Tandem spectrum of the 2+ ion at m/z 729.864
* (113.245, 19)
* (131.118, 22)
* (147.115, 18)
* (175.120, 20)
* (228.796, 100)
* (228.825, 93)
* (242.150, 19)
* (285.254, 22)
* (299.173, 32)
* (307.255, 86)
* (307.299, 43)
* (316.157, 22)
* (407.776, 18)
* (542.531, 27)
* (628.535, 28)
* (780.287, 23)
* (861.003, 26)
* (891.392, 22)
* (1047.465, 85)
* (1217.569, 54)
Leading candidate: LQGIGVENTEENR [90%]
PTMs: none
Intensity explained: 30%
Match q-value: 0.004
Observed mass: 1457.713 Da
Identified fragments:
* (113.245, 19) "unassigned"
* (131.118, 22) "unassigned"
* (147.115, 18) "unassigned"
* (175.120, 20) "y1"
* (228.796, 100) "unassigned"
* (228.825, 93) "unassigned"
* (242.150, 19) "b2"
* (285.254, 22) "unassigned"
* (299.173, 32) "b3"
* (307.255, 86) "unassigned"
* (307.299, 43) "unassigned"
* (316.157, 22) "unassigned"
* (407.776, 18) "unassigned"
* (542.531, 27) "unassigned"
* (628.535, 28) "unassigned"
* (780.287, 23) "unassigned"
* (861.003, 26) "unassigned"
* (891.392, 22) "y7"
* (1047.465, 85) "y9"
* (1217.569, 54) "y11"

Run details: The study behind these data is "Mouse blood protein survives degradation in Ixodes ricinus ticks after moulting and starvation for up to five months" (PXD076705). The sample was sourced from Ixodes ricinus. Conditions of this sample: material: whole tick protein extract (pooled ticks). Enzyme used for proteolysis: trypsin. MS instrument: Q Exactive HF | fragmentation: HCD.